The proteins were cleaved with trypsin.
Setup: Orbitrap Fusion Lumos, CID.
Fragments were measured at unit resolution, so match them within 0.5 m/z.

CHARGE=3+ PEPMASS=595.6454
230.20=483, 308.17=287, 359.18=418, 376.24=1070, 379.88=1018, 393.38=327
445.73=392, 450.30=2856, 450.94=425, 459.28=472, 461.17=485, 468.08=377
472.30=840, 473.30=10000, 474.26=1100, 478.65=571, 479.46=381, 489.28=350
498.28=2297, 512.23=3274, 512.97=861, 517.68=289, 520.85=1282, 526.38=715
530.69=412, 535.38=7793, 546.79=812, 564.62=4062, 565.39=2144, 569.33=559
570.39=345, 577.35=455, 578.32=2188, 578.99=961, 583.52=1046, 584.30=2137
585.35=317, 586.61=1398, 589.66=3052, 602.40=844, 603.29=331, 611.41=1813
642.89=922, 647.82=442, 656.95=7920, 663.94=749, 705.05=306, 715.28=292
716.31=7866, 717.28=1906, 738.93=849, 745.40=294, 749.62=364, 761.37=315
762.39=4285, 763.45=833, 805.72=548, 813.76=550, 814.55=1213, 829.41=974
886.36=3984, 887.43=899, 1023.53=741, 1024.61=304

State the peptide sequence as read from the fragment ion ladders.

In neutral form, the 3+ precursor at m/z 595.6454 has a mass of 1783.914 Da.

The y ions, taken from the C-terminus, build up from water plus a proton (19.018):
y1 376.24: +357.22 = K(+229.16)
y2 473.30: +97.06 = P
y3 602.40: +129.10 = E
y4 762.39: +159.99 = C(+57.02)
From: last y ion; to: whole peptide (MH+); difference: 1022.53 = residues left unassigned

b series read N-terminus first; origin at a proton (1.007):
b2 472.30: +471.29 = a gap that could be E + L/I, or N + Q, after taking off the terminal +229.16
b4 716.31: +244.01 = a gap that could be D + E, or F + P, or L/I + M, or M(+15.99) + P
b5 829.41: +113.10 = L/I
b6 886.36: +56.95 = G
b7 1023.53: +137.17 = H

From these steps alone: <gap 471.29><gap 244.01>LGHC[Carbamidomethyl]EPK[TMT6plex]. Mass does not tell L from I, so L stands for either.

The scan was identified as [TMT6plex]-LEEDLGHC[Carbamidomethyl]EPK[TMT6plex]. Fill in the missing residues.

Gap 471.29 -> [TMT6plex]-LE (471.290)
Gap 244.01 -> ED (244.070)
Calculated mass 1783.918 Da; observed 1783.914 Da.

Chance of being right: 99%
What each peak is: 376.24 is y1 | 473.30 is y2 | 602.40 is y3 | 762.39 is y4 | 450.30 is y5²⁺ | 478.65 is y6²⁺ | 535.38 is y7²⁺ | 472.30 is b2 | 716.31 is b4 | 829.41 is b5 | 886.36 is b6 | 1023.53 is b7 | 512.23 is b7²⁺ | 656.95 is b9²⁺ | 359.18 is y1-NH3 | 745.40 is y4-NH3 | 589.66 is p-H2O³⁺ | 474.26 is y2+i | 603.29 is y3+i | 717.28 is b4+i | 763.45 is y4+i | 887.43 is b6+i | 1024.61 is b7+i